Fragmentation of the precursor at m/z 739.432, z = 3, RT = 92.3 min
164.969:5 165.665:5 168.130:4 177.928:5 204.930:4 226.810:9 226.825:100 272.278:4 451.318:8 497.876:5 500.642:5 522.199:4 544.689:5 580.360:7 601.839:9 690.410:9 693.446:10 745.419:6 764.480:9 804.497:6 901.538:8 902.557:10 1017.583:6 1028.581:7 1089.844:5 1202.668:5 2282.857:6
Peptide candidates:
#1 (tmtpro)-ALSNIVDNAIHALEK(tmtpro) 99%
Modified residues: a TMTpro tag on the N-terminus and a TMTpro tag on K15; Elemental formula: C86[13C]14H168N22[15N]4O29; Calculated monoisotopic mass: 2215.2822 Da; Explained intensity: 27%; Cleavages seen: 9 of 14; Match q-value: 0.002; Protein match: histidine kinase (Bd3750, Q6MH15); Position in protein: 402-416; Order taken from the database: A1-N4, I5-V6, N8-A9
Peak annotations: 451.318 = y1, 580.360 = y2, 690.410 = b4, 693.446 = y3, 764.480 = y4, 901.538 = y5, 902.557 = b6, 1017.583 = b7, 1202.668 = b9

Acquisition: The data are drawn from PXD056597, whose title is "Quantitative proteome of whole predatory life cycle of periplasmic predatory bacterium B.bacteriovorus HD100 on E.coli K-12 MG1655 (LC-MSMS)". Source organism: Bdellovibrio bacteriovorus HD100. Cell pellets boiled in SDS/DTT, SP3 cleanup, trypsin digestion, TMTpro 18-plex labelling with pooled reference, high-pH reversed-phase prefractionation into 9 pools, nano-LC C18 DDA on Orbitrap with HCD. Conditions of this sample: strain: HD100 and K-12 MG1655; material: cell pellet; genotype: wild type; medium: Ca/HEPES buffer. Enzyme: trypsin. MS used: Orbitrap Fusion Lumos.